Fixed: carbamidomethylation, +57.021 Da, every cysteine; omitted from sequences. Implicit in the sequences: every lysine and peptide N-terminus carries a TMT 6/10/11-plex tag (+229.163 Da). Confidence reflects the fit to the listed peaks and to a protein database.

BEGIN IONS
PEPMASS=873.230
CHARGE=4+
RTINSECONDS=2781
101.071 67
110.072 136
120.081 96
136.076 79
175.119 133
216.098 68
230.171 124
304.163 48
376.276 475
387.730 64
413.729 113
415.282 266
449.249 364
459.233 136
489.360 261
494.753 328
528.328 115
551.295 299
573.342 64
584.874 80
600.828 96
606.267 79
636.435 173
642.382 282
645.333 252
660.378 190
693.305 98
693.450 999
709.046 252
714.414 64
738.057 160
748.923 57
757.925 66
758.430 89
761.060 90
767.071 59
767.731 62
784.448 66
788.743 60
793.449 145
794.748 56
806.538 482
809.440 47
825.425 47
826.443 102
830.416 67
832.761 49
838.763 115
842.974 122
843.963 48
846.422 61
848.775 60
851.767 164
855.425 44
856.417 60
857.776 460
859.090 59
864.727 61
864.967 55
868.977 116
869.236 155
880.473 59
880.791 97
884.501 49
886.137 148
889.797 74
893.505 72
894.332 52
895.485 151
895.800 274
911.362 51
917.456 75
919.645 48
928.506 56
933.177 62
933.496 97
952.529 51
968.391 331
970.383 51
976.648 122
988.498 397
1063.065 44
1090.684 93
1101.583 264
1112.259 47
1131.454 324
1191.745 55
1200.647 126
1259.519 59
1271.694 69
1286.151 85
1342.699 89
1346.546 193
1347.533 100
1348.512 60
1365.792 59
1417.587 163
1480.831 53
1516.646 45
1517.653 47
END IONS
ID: KIEPELDGSSAVTSHDSSTNGLIGFIK 99%
Mods: only the fixed ones; Chemical formula: C145[13C]12H256N35[15N]3O50; Monoisotopic mass: 3488.8971 Da; Intensity explained: 46%; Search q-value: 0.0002; Species: Rattus norvegicus; Measured neutral mass: 3488.891 Da; Order not fixed by the main ion series: K1-E3, P4-E5, G8-S9
Ion assignments:
376.28	y1
489.36	y2
636.44	y3
693.45	y4
806.54	y5
976.65	y7
1090.68	y8
1191.75	y9
1365.79	y11
1480.83	y12
809.44	y13²⁺
415.28	b3²⁺
528.33	b5²⁺
584.87	b6²⁺
642.38	b7²⁺
714.41	b9²⁺
757.93	b10²⁺
793.45	b11²⁺
842.97	b12²⁺
893.51	b13²⁺
1063.07	b16²⁺
709.05	b16³⁺
738.06	b17³⁺
767.07	b18³⁺
838.76	b20³⁺
1286.15	b21²⁺
857.78	b21³⁺
1342.70	b22²⁺
843.96	y14-H2O²⁺
748.92	b10-H2O²⁺
784.45	b11-H2O²⁺
884.50	b13-H2O²⁺
928.51	b14-NH3²⁺
868.98	p-NH3⁴⁺
216.10	int(TN)
110.07	immonium H
120.08	immonium F
230.17	intact tag
758.43	b10²⁺ iso1

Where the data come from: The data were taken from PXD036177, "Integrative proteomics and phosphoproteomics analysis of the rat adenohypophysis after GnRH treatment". Material from Rattus norvegicus was analysed. Conditions of this sample: material: adenohypophysis; multiplexed conditions: negative control and GnRH (gonadorelin) treated. The enzyme used for digestion was trypsin. Spectra from Q Exactive HF, fragmentation method HCD.